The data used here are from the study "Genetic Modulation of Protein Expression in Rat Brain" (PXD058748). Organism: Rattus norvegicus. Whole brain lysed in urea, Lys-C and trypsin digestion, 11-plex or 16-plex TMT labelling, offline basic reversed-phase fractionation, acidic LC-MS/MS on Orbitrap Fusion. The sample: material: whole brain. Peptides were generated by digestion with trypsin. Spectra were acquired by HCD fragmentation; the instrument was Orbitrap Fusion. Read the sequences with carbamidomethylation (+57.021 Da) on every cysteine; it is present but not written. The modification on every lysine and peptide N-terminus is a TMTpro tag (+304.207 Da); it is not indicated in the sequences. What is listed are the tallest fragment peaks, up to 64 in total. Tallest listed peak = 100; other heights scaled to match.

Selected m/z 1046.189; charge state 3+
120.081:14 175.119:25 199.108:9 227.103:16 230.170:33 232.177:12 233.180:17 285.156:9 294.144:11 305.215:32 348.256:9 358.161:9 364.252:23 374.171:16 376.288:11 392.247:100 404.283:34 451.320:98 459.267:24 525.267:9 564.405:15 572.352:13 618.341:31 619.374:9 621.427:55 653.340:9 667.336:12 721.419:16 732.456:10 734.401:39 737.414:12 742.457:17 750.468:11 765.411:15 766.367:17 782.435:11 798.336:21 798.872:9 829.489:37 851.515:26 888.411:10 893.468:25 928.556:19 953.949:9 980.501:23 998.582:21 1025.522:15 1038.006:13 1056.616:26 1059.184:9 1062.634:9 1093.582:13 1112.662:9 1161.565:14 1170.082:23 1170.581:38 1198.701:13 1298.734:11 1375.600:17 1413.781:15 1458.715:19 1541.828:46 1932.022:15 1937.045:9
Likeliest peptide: VTNDARENEM[+15.9949]DENLEQVSGIIGNLR
Probability: 99%
Mods: oxidation on M10
Elemental formula: C122[13C]7H215N37[15N]2O49S
Monoisotopic mass: 3135.5427 Da
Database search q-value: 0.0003
Source protein: Synaptosomal-associated protein 25 (Snap25, P60881)
Protein positions: 137-161
Species: Rattus norvegicus
Order taken from the database: T2-N3, A5-E9, M10-D11, E12-N13, L14-E15, G19-I20, G22-L24
Fragment matches: 1541.828 y14, 734.401 b4, 829.489 y8, 404.283 b1, 305.215 tag ion, 1056.616 y10, 175.119 y1, 459.267 y4, 928.556 y9, 742.457 y7, 572.352 y5, 667.336 b9(2+), 376.288 a1, 1298.734 y12, 619.374 b3, 285.156 internal IGN